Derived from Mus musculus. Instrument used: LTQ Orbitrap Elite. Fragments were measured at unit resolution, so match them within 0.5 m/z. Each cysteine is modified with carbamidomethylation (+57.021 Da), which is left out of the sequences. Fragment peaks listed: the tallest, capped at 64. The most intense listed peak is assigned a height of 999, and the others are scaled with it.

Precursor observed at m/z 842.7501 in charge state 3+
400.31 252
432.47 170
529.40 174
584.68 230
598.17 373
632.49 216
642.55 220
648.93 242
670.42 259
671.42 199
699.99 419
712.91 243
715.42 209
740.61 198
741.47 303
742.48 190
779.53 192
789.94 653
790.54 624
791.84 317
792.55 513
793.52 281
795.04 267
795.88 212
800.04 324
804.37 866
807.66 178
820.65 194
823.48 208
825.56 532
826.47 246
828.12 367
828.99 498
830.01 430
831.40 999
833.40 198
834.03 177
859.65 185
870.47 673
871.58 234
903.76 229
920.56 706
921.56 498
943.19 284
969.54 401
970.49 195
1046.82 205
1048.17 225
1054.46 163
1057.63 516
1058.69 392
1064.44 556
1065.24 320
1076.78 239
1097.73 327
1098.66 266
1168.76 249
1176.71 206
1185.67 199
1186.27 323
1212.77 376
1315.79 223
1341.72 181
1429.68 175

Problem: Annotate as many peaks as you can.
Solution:
400.31	b3
432.47	y4
529.40	y9++
632.49	y6
642.55	b5
648.93	y11-H2O++
715.42	y12++
741.47	b6
742.48	b6 13C
779.53	y13++
792.55	y7
793.52	y7 13C
795.04	b13-H2O++
804.37	b13++
828.99	y14++
870.47	b7
871.58	b7 13C
920.56	y8
921.56	y8 13C
943.19	y16++
969.54	b8
970.49	b8 13C
1048.17	b17++
1057.63	y9
1058.69	y9 13C
1064.44	y18++
1076.78	b18++
1097.73	b9
1098.66	b9 13C
1176.71	b20++ or y20-H2O++
1185.67	y10 or y20++
1212.77	b10
1341.72	b11
1429.68	y12

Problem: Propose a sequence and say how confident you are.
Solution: RQDLEVEVKDEQHQCSLGSLR
Confidence in the match: 99%

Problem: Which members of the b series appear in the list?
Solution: b3, b5, b6, b7, b8, b9, b10, b11, b13, b17 and b18.